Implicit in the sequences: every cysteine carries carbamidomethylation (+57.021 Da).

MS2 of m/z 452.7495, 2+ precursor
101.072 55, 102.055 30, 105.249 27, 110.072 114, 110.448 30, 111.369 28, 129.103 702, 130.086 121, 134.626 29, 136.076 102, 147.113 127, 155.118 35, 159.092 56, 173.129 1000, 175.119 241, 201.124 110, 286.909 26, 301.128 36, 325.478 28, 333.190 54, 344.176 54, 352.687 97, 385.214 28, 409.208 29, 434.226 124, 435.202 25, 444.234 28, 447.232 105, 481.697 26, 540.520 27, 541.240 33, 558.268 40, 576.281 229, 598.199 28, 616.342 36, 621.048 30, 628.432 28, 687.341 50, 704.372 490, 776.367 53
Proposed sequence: TVKENWK [firm]
Modifications: none
Calculated monoisotopic mass: 903.4814 Da
Precursor mass error: +3.3 ppm
Intensity explained: 74%
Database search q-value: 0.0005
Protein: Transcription factor A, mitochondrial (TFAM, Q00059)
Residues: 184-190
Precursor neutral mass: 903.484 Da
Fragment ions: 102.055 immonium E, 129.103 y1-18, 130.086 y1-17, 147.113 y1, 159.092 immonium W, 173.129 a2, 201.124 b2, 301.128 internal NW, 333.190 y2, 344.176 y5-17(2+), 352.687 y5(2+), 444.234 parent-17(2+), 447.232 y3, 558.268 y4-18, 576.281 y4, 687.341 y5-17, 704.372 y5

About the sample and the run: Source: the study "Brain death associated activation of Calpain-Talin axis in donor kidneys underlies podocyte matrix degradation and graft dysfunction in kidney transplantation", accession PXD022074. Taxonomy: Homo sapiens. Sample conditions: run type: fraction series; material: kidney cortex biopsy, pooled; fraction: gel slice 19. The digestion used trypsin. The instrument used was Q Exactive HF.